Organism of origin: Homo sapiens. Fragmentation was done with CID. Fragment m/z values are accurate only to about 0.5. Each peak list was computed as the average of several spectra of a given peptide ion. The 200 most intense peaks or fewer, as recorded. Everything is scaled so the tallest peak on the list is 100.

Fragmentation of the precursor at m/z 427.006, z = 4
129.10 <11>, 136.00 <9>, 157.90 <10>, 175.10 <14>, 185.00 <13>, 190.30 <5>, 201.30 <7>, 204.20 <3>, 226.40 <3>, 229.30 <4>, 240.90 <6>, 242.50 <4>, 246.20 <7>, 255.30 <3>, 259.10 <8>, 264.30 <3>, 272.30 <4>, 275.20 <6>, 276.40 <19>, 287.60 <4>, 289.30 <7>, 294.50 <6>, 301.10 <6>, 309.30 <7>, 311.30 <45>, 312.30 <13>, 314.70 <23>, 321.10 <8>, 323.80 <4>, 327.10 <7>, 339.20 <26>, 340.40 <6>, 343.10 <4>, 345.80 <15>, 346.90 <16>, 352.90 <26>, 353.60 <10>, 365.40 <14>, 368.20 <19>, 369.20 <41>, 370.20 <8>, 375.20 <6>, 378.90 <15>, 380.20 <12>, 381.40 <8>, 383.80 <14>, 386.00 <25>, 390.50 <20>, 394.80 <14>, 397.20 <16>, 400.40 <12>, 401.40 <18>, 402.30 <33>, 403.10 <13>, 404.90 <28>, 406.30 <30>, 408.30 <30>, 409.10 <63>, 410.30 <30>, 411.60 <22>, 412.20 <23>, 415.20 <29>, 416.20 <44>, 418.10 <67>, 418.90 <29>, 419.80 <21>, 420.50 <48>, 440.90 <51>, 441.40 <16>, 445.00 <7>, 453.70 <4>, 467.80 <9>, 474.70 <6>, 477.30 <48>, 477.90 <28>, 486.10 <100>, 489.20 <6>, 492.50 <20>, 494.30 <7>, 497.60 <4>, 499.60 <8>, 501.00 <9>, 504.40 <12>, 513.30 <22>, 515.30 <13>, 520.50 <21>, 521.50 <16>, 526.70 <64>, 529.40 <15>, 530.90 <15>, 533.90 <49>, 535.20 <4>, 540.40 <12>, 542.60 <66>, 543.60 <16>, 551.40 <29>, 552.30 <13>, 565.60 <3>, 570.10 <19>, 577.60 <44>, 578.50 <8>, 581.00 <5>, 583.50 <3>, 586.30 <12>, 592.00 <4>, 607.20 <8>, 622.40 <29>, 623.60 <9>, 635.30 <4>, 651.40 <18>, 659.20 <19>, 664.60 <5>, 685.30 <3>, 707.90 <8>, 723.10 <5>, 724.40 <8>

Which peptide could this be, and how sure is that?
KKEERADLIAYLKK (high, 98%)

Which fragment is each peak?
Y immonium (136.00), a2+ (229.30), y2+ (275.20), b3-H2O+ or y6++ (368.20), y11+++ (440.90), b8++ (486.10), b4+ (515.30), y13+++ (526.70), b9++ (542.60), y4+ (551.40), y4+ M+1 (552.30), b10++ (577.60), y5+ (622.40), y5+ M+1 (623.60)